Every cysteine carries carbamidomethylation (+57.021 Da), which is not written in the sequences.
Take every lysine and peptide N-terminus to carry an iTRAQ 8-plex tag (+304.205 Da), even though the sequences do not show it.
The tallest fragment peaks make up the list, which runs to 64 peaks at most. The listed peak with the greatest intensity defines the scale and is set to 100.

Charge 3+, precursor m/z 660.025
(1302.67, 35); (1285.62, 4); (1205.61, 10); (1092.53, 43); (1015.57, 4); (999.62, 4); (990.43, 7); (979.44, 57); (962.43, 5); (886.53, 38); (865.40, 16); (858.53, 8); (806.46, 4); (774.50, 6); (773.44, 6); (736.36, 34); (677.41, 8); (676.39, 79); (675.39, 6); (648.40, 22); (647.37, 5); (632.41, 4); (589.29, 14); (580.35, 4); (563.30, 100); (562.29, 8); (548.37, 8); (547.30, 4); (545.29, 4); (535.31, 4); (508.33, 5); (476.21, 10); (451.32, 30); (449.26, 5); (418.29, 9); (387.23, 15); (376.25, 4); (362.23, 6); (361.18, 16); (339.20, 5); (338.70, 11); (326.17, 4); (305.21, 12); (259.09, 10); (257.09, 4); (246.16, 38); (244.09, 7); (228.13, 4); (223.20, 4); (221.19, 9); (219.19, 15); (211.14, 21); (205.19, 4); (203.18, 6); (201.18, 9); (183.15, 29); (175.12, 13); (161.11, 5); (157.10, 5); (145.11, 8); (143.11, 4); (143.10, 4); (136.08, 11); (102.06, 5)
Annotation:
175.12,y1 +R
246.16,y2 +A
361.18,y3 +D
476.21,y4 +D
589.29,y5 +L
736.36,y6 +F
865.40,y7 +E
979.44,y8 +N
1092.53,y9 +I
1205.61,y10 +I
1302.67,y11 +P
362.23,b1 +G
449.26,b2 +S
563.30,b3 +N
676.39,b4 +I
773.44,b5 +P
886.53,b6 +I
999.62,b7 +I
535.31,a3
648.40,a4
858.53,a6
183.15,int. IP-CO
211.14,int. IP
228.13,int. NI
244.09,int. NE
102.06,immonium E
305.21,whole tag
Possible sequences:
  GSNIPIINEFLDDAR (prob. 0.99)
Modified residues: only the fixed ones; Elemental formula: C80[13C]7H140N23[15N]O28; Calculated monoisotopic mass: 1977.0474 Da; Share of listed intensity explained: 71%; Bonds covered: 14 of 14; Protein match: Plastid lipid-associated protein/fibrillin conserved domain-containing protein (PTTT1_LOCUS4788, A0A8J9RZ18); Location: 238-252; Organism: Phaeodactylum tricornutum; Neutral mass: 1977.053 Da; Order taken from the database: none

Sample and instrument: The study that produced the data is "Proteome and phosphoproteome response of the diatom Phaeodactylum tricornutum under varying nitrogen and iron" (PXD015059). Source organism: Phaeodactylum tricornutum. Recorded for this sample: material: cells. Protein cleavage by trypsin. Instrument used: LTQ Orbitrap Velos.